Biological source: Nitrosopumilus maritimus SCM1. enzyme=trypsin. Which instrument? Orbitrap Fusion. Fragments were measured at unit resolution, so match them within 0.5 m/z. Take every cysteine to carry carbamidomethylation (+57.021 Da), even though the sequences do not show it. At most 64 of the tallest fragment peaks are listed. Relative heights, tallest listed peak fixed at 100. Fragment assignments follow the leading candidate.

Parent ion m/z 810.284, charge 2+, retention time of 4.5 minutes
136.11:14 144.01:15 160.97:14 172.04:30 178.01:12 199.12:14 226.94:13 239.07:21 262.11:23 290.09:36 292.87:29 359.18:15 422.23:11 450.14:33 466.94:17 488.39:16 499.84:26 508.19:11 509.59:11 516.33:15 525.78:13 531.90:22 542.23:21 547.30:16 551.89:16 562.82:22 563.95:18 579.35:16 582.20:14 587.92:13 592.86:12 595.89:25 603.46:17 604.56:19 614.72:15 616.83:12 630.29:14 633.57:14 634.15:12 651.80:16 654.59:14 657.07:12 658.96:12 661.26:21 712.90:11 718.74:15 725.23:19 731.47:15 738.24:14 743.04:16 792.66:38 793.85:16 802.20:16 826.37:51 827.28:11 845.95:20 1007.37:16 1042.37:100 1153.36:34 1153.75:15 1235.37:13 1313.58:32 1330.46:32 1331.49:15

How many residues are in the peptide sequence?
13 residues long.

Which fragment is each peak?
508.19 y4, 725.23 y6, 826.37 y7, 1042.37 y9, 1330.46 y11, 290.09 b2, 450.14 b3, 1313.58 b11, 262.11 a2, 422.23 a3, 827.28 y7 M+1, 1331.49 y11 M+1

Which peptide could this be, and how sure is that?
CECQSETGCSNCK
Posterior probability: 99%
Alternative assignments: -